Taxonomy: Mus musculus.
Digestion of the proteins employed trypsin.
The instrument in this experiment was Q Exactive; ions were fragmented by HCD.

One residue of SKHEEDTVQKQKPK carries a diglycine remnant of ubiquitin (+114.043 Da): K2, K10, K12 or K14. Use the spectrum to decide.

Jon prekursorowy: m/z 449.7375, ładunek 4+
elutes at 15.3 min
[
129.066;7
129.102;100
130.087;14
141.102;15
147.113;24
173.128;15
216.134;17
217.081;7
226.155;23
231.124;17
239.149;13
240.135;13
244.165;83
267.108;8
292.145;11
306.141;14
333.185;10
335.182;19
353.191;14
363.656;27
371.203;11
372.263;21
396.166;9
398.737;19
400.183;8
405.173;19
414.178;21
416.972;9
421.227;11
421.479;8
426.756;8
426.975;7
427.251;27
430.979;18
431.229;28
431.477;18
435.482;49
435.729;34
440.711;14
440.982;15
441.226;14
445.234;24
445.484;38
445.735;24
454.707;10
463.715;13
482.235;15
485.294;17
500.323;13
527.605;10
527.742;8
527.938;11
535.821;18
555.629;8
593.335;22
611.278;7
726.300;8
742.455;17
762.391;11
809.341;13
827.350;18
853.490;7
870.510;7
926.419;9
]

K10 bears the modification, and the peptide is SKHEEDTVQK[GG]QKPK. The observation of y3 at 372.263 and y4 at 500.323 is consistent with K10 and inconsistent with K12. Localization to K10 is in line with y1 at 147.113, y2 at 244.165 and y3 at 372.263; localization to K14 is not. ion(s): b6(2+) at 363.656, b7(2+) at 414.178 and y9(2+) at 593.335 | fits: K10 | does not fit: K2.

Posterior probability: 98%
Labelled peaks: {"y1": 147.113, "y2": 244.165, "y3": 372.263, "y4": 500.323, "y5": 742.455, "y6": 870.510, "y7(2+)": 485.294, "y8(2+)": 535.821, "y9(2+)": 593.335, "y12(3+)": 527.605, "b2": 216.134, "b3": 353.191, "b4": 482.235, "b5": 611.278, "b5(2+)": 306.141, "b6": 726.300, "b6(2+)": 363.656, "b7": 827.350, "b7(2+)": 414.178, "b8": 926.419, "b8(2+)": 463.715, "b9(2+)": 527.742, "y1-H2O": 129.102, "y1-NH3": 130.087, "y2-H2O": 226.155, "y6-NH3": 853.490, "y6-NH3(2+)": 427.251, "b3-H2O": 335.182, "b7-H2O": 809.341, "b7-H2O(2+)": 405.173, "b8-H2O(2+)": 454.707, "precursor-H2O(4+)": 445.234, "precursor-NH3(4+)": 445.484, "internal-DT": 217.081, "internal-HE": 267.108, "internal-QK[GG]": 371.203, "precursor-NH3(4+)+i": 445.735, "y12(3+)+i": 527.938}